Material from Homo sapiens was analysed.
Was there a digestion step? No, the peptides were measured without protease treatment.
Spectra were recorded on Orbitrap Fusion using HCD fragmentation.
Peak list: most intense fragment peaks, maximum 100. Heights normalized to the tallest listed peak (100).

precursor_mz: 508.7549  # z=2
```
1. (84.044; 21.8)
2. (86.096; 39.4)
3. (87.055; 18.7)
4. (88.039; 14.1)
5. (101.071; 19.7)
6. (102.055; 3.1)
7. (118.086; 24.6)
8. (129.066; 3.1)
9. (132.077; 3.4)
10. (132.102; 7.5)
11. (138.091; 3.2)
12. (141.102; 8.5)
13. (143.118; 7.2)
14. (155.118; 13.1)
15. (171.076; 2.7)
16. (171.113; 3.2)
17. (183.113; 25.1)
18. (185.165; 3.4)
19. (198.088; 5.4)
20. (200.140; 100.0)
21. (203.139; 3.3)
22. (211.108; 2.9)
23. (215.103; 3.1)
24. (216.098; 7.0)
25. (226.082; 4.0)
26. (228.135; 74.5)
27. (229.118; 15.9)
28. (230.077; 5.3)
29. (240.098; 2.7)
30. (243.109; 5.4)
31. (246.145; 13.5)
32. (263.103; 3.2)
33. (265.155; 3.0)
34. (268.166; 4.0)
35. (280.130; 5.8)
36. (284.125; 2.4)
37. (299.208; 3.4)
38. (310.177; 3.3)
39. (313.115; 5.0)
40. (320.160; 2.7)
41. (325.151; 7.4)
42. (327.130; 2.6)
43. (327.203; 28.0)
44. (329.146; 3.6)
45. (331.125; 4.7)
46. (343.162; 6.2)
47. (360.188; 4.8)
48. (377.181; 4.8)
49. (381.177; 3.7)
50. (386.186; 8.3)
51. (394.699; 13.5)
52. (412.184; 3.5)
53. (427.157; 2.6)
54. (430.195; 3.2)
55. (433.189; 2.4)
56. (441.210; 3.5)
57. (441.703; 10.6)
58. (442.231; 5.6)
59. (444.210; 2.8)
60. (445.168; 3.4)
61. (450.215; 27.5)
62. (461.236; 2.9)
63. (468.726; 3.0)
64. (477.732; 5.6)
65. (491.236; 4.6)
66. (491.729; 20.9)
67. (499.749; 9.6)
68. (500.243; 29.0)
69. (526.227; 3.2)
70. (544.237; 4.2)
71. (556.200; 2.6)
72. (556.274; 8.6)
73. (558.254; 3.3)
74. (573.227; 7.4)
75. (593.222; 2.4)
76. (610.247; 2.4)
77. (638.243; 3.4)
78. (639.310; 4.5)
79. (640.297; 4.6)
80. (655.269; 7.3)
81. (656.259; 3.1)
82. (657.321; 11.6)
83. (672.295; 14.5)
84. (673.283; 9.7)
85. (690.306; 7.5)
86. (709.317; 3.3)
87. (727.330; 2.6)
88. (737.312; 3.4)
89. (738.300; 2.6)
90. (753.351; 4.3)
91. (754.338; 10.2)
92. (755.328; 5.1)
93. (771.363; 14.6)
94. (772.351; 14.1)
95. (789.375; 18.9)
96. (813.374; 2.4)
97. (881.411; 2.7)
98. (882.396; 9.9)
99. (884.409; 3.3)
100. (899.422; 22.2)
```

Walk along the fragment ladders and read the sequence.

Neutral precursor mass: 1015.495 Da, from m/z 508.7549 at charge 2+.

The y series goes from the C-terminus, and its starting value is water plus a proton (19.018):
y1 118.086: +99.068 = V
y2 246.145: +128.059 = Q
y3 360.188: +114.043 = N
y4 461.236: +101.048 = T
y6 690.306: +229.070 = possibly D + N
y7 789.375: +99.069 = V
MH+ exceeds the last y ion by 227.13, corresponding to possibly A + R, or L/I + N, or Q + V

b series, read from the N-terminus, beginning at a proton (1.007):
b2 228.135: +227.128 = possibly A + R, or L/I + N, or Q + V
b3 327.203: +99.068 = V
b4 442.231: +115.028 = D
b5 556.274: +114.043 = N
b6 657.321: +101.047 = T
b7 771.363: +114.042 = N
b8 899.422: +128.059 = Q
Interval from the last b ion to the full peptide (MH+ less H2O): 99.07 = V

Putting the steps together: (227.128 Da)VDNTNQV. This is not a full sequence.

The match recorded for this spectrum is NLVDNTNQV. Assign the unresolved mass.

Gap 227.128 -> NL (227.127)
Calculated mass 1015.493 Da; observed 1015.495 Da.

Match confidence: 99%
Assigned peaks: y1 (118.086); y2 (246.145); y3 (360.188); y4 (461.236); y6 (690.306); y7 (789.375); b2 (228.135); b3 (327.203); b4 (442.231); b5 (556.274); b6 (657.321); b7 (771.363); b8 (899.422); y2-NH3 (229.118); y3-NH3 (343.162); y4-NH3 (444.210); y5-NH3 (558.254); y6-H2O (672.295); y6-NH3 (673.283); y7-NH3 (772.351); b2-NH3 (211.108); b3-NH3 (310.177); b6-H2O (639.310); b6-NH3 (640.297); b7-H2O (753.351); b7-NH3 (754.338); b8-H2O (881.411); b8-NH3 (882.396); a1 (87.055); a2 (200.140); a3 (299.208); p-H2O(2+) (499.749); p-NH3(2+) (500.243); internal NT-H2O (198.088); internal VD (215.103); internal NT (216.098); internal DN (230.077); internal NQ (243.109); internal DNT-H2O (313.115); internal VDN (329.146); internal DNT (331.125); internal VDNT (430.195); internal DNTN (445.168); immonium Q-NH3 (84.044); immonium L/I (86.096); immonium D (88.039); immonium Q (101.071)